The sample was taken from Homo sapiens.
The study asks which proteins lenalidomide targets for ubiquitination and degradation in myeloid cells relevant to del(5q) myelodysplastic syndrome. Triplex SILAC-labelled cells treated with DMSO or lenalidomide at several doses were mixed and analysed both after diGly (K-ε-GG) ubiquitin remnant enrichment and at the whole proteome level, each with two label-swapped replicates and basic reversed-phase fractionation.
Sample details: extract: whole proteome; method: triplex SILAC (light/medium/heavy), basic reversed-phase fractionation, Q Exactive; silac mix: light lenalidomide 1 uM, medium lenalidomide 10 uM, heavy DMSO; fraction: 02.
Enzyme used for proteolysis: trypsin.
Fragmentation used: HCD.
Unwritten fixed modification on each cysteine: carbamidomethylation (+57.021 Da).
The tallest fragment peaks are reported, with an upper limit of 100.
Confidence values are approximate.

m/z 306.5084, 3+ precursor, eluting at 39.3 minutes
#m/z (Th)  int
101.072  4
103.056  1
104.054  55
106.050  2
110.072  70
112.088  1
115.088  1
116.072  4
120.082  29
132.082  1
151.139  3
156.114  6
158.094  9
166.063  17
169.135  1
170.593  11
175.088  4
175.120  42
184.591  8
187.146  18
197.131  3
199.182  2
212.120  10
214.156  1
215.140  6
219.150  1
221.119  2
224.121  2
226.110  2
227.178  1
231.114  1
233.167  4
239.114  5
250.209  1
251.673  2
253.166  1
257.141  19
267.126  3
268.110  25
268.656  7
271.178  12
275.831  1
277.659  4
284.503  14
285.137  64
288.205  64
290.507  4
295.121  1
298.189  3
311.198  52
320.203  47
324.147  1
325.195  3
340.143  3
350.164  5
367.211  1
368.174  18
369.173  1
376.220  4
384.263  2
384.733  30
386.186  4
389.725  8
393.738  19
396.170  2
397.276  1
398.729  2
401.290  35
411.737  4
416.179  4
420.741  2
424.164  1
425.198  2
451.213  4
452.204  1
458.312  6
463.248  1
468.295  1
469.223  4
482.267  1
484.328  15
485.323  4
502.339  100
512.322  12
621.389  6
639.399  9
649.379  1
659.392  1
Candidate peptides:
* MFHTLLR - 99%
Matched intensity: 76%; Protein: PH and SEC7 domain-containing protein 4 (PSD4, Q8NDX1); Protein positions: 805-811; Measured neutral mass: 916.503 Da
Annotated peaks:
y1 175.120
y2 288.205
y3 401.290
y4 502.339
y4^2+ 251.673
y5 639.399
y5^2+ 320.203
y6^2+ 393.738
b3 416.179
y1-NH3 158.094
y2-NH3 271.178
y3-NH3 384.263
y4-H2O 484.328
y5-H2O 621.389
y5-H2O^2+ 311.198
y6-H2O^2+ 384.733
int TL-CO 187.146
int TL-H2O 197.131
int LL-CO 199.182
int TL 215.140
int LL 227.178
int HT 239.114
int FH-CO 257.141
int FH 285.137
int FHT-H2O 368.174
int FHT 386.186
immonium M 104.054
immonium H 110.072
immonium R-NH3 112.088
immonium F 120.082